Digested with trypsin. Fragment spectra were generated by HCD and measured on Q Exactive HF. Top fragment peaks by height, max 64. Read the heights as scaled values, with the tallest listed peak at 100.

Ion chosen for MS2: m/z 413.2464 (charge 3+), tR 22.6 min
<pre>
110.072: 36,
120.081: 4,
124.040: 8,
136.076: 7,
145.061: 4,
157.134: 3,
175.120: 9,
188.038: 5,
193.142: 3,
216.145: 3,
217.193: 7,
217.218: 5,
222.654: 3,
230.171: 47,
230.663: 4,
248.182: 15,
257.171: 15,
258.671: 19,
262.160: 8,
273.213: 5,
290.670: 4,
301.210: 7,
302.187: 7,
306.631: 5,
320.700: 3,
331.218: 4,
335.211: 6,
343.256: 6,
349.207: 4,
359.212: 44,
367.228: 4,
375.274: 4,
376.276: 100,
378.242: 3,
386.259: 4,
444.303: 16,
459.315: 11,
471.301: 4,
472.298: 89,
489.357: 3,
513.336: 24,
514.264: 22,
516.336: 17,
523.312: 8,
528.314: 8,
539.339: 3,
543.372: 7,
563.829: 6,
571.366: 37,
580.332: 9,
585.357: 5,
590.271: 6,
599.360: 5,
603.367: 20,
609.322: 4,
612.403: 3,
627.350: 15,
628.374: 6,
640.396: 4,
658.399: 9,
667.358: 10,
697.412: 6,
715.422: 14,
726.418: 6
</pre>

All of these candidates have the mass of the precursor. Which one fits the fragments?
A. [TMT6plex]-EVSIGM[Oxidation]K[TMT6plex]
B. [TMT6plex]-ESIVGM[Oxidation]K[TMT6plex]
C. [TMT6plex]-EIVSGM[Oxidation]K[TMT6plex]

(C)

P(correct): 0.99
Fragment matches:
  376.28 y1
  523.31 y2
  262.16 y2^2
  580.33 y3
  290.67 y3^2
  359.21 b1
  472.30 b2
  571.37 b3
  658.40 b4
  715.42 b5
  459.32 y2-CH4SO
  516.34 y3-CH4SO
  258.67 y3-CH4SO^2
  603.37 y4-CH4SO
  697.41 b5-H2O
  331.22 a1
  444.30 a2
  543.37 a3
  145.06 internal-SG
  230.17 tag ion